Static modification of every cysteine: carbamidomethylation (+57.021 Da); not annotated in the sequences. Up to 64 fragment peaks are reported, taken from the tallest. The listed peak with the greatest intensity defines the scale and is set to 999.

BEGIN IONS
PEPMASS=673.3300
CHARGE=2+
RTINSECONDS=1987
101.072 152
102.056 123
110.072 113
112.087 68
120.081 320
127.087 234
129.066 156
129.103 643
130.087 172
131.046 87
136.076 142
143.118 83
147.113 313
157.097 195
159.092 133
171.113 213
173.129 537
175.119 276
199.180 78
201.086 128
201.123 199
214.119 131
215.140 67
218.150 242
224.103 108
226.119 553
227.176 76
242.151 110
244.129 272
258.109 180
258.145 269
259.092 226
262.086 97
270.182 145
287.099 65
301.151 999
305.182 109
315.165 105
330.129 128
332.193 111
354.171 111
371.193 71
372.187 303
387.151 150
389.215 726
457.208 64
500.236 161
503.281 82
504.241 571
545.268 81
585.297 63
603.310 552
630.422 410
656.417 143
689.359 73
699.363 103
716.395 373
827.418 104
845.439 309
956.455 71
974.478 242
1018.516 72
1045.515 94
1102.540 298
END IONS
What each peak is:
- y1, 147.11
- y2, 218.15
- y3, 332.19
- y4, 389.22
- y5, 504.24
- y6, 603.31
- y7, 716.40
- y8, 845.44
- y9, 974.48
- y10, 1045.52
- y11, 1102.54
- b1, 131.05
- b2, 244.13
- b3, 301.15
- b4, 372.19
- y1-H2O, 129.10
- y1-NH3, 130.09
- y2-NH3, 201.12
- y3-NH3, 315.17
- y6-H2O, 585.30
- y7-NH3, 699.36
- b2-H2O, 226.12
- int. GA-CO, 101.07
- int. GA, 129.07
- int. IG-CO, 143.12
- int. IG, 171.11
- int. AE, 201.09
- int. IGA, 242.15
- int. GAE, 258.11
- int. EE, 259.09
- int. DGN, 287.10
- int. AEE, 330.13
- int. IGAE, 371.19
- int. GAEE, 387.15
- immonium E, 102.06
Best match: (carb)-SIGAEEIVDGNAK, highly likely
Calculated monoisotopic mass: 1344.6521 Da
Precursor mass error: -5.0 ppm
Share of listed intensity explained: 67%
Bond coverage: 12 of 12
From protein: Alpha-actinin-4 (ACTN4, O43707)
Position in protein: 128-140
Precursor neutral mass: 1344.645 Da

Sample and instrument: Taxon: Homo sapiens. Experimental condition: material: lung tissue; clinical group: lung squamous cell carcinoma tumor; method: label-free LC-MS/MS, Q Exactive, basic reversed-phase fractionation; fraction: bRPLC fraction 11. Fragmentation was carried out by HCD.